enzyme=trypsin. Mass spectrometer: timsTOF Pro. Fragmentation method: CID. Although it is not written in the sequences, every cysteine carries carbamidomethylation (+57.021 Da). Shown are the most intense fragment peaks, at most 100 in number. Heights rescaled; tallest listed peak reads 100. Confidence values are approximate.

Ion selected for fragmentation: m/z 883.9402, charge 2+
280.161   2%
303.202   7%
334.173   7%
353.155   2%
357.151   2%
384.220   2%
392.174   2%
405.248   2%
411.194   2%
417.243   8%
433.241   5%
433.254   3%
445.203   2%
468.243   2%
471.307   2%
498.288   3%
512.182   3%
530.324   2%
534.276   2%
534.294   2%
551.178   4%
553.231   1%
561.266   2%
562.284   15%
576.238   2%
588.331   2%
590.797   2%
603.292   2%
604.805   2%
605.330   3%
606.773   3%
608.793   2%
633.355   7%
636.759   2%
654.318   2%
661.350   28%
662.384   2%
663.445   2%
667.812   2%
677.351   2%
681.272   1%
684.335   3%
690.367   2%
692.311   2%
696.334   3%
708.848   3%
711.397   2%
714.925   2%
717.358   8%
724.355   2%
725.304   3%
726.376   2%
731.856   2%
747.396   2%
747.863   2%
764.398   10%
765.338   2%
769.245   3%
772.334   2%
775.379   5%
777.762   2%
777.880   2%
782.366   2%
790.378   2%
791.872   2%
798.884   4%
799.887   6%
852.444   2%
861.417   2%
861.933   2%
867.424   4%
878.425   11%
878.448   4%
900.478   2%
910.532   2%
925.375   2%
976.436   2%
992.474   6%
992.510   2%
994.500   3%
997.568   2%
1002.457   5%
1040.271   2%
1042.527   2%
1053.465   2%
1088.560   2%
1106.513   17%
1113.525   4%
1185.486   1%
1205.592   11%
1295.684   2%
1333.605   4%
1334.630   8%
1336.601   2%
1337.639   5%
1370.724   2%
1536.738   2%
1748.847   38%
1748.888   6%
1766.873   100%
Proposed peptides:
- VAYVEVNNNSM[+15.9949]LNVGK 0.99
Share of listed intensity explained: 57%
Precursor neutral mass: 1765.866 Da
Cleavage: one end was not made by the enzyme
Order not fixed by the main ion series: V1-A2, V14-K16
Explained peaks:
303.202: y3
334.173: b3
384.220: internal-LNVG
405.248: a4
417.243: y4
433.241: b4
530.324: y5
562.284: b5
603.292: y11²⁺
633.355: a6
661.350: b6
667.812: y12²⁺
677.351: y6
708.848: y13-NH3²⁺
717.358: y13²⁺
747.396: a7
764.398: y7
775.379: b7
790.378: y14-NH3²⁺
798.884: y14²⁺
861.417: y8-NH3
878.448: y8
992.474: y9
1042.527: y10-CH4SO
1106.513: y10
1205.592: y11
1333.605: b12-NH3
1334.630: y12
1766.873: prec